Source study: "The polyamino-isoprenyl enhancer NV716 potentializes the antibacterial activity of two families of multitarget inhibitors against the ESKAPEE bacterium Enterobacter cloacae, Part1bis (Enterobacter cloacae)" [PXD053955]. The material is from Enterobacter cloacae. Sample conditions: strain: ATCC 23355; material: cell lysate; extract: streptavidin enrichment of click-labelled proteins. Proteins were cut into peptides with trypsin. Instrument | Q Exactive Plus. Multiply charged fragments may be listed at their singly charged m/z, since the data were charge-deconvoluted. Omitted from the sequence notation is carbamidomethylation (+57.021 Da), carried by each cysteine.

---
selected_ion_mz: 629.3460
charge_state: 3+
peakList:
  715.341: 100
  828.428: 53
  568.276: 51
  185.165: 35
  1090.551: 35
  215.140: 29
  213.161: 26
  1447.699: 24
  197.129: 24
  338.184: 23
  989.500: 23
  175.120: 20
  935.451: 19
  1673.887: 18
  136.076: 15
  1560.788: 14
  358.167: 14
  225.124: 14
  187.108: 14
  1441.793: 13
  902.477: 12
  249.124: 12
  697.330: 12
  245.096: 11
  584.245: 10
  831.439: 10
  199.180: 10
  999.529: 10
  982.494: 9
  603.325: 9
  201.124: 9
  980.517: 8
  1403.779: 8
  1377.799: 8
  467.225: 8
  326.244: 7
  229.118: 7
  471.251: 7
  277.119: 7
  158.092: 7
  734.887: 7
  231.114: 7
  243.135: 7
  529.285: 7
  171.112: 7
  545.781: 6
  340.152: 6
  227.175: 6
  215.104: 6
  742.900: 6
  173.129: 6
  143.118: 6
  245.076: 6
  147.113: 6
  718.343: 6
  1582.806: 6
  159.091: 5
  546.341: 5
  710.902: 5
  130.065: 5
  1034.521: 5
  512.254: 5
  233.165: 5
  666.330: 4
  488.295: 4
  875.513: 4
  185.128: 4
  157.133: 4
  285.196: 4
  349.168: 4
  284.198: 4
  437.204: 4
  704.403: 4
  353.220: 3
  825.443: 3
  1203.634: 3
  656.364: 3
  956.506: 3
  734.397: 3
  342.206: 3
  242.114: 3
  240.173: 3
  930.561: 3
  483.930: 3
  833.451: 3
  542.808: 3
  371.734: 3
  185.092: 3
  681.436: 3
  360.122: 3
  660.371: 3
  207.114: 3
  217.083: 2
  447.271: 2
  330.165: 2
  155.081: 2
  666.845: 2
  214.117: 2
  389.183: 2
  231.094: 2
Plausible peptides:
  VLLLDEITSALDDANKR, probability 99%
Formula: C81H140N22O29
Precursor error: +0.3 ppm
Matched intensity: 57%
Bonds covered: 13 of 16
Precursor neutral mass: 1885.016 Da
Marked peaks:
y13-H2O²⁺ 715.34
y15-H2O²⁺ 828.43
a2 185.17
y10 1090.55
int(IT) 215.14
b2 213.16
y13 1447.70
int(IT-H2O) 197.13
y9 989.50
y1 175.12
y15 1673.89
y14 1560.79
int(LDE) 358.17
int(EI-H2O) 225.12
y8 902.48
y7 831.44
int(LL-CO) 199.18
y5 603.33
int(LD-CO) 201.12
b3 326.24
int(LD) 229.12
int(LLDE) 471.25
y1-NH3 158.09
int(EI) 243.14
y10²⁺ 545.78
int(LDE-H2O) 340.15
int(LL) 227.18
int(DE) 245.08
y6 718.34
y4 488.30
int(AL) 185.13
int(AL-CO) 157.13
y11 1203.63
int(LLD) 342.21
int(DE-CO) 217.08
y12²⁺ 666.85